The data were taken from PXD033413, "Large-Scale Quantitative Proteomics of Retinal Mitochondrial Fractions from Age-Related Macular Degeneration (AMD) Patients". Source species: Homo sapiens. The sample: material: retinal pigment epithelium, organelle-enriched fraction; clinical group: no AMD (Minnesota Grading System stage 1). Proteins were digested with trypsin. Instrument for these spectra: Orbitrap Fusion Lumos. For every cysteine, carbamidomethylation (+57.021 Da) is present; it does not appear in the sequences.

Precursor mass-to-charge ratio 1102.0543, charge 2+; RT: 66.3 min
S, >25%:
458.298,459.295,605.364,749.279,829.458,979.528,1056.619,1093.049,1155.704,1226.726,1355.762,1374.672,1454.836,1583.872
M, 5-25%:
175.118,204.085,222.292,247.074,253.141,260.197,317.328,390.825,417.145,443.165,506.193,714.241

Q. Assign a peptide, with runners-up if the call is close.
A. MDSTANEVEAVKVHSFPTLK
Reliability: 99%
Also possible: none

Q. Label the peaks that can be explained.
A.
m/z 458.298: y4
m/z 1226.726: y11
m/z 1355.762: y12
m/z 1056.619: y9
m/z 1454.836: y13
m/z 829.458: y7
m/z 605.364: y5
m/z 1155.704: y10
m/z 749.279: b7
m/z 1374.672: b13
m/z 1093.049: precursor-H2O++
m/z 1583.872: y14
m/z 506.193: b5
m/z 260.197: y2
m/z 417.145: b4-H2O
m/z 247.074: b2

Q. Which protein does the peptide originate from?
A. Protein disulfide-isomerase (P4HB, P07237), residues 425 to 444.

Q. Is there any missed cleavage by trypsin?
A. Missed cleavages: 1; C-terminal to K12.

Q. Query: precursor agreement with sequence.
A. Theoretical m/z = 1102.0568, thus error = -2.3 ppm.